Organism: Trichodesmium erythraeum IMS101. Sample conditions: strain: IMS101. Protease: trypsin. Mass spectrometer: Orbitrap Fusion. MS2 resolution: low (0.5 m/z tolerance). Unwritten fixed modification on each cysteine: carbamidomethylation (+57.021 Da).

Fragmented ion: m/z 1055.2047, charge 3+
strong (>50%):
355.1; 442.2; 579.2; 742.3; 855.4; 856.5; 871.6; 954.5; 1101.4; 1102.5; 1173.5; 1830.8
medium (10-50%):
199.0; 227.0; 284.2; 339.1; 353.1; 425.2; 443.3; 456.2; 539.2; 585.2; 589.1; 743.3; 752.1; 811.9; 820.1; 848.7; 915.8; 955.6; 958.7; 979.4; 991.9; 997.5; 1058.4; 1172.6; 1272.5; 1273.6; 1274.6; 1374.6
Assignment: IGVSIDESEQLYPEQTTTAFVIYHPVAR [probable, 90%]
Matched intensity: 46%; Measured neutral mass: 3162.592 Da
Fragment annotation:
339.1: b4-H2O
442.2: y4
579.2: y5
585.2: b6
742.3: y6
855.4: y7
856.5: y7 13C
915.8: y16++
954.5: y8
955.6: y8 13C
997.5: y17++
1058.4: b10
1101.4: y9
1172.6: y10
1273.6: y11
1274.6: y11 13C
1374.6: y12